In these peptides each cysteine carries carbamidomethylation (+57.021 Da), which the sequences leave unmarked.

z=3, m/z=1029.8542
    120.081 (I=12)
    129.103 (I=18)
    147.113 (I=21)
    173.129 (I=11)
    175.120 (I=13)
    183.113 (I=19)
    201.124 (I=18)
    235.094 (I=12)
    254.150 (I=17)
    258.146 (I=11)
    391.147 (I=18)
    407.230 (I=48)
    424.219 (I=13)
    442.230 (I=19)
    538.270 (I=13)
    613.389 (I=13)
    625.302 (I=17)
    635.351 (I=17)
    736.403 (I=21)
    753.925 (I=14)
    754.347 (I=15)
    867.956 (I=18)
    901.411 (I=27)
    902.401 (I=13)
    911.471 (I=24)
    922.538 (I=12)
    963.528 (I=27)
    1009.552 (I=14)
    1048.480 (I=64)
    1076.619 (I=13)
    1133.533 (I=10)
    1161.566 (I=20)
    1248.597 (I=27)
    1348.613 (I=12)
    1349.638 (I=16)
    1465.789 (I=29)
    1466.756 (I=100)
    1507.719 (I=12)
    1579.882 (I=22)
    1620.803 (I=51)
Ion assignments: 147.11 is y1 +K, 407.23 is y3 +PY, 538.27 is y4 +M, 625.30 is y5 +S, 754.35 is y6 +E, 901.41 is y7 +F, 1048.48 is y8 +F, 1161.57 is y9 +I, 1248.60 is y10 +S, 1349.64 is y11 +T, 1507.72 is y13 +SA, 1620.80 is y14 +I, 129.10 is y1-H2O, 911.47 is b16-H2O++, 173.13 is int. IS-CO, 183.11 is int. IS-H2O, 201.12 is int. IS, 120.08 is imm(F)
Peptide: (carb)-HLTHGFMTDKKKISATSIFFESMPYK
Reliability: 0.90
PTMs: carbamylation on the N-terminus
Chemical formula: C141H215N35O39S2
Monoisotopic mass: 3086.5358 Da
Bonds covered: 12 of 25
Protein: Serine hydroxymethyltransferase, cytosolic (SHMT1, P34896)
Species: Homo sapiens
Measured neutral mass: 3086.541 Da
Residues the ladder does not order: H1-K12, S14-A15, P24-Y25

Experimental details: Sample origin: Homo sapiens. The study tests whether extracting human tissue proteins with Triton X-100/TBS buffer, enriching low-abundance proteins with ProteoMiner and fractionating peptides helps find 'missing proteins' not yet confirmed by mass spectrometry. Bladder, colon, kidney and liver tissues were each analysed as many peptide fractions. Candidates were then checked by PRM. Recorded for this sample: material: bladder tissue; method: LC-MS/MS, Q Exactive HF. MS2 fragmentation method: HCD.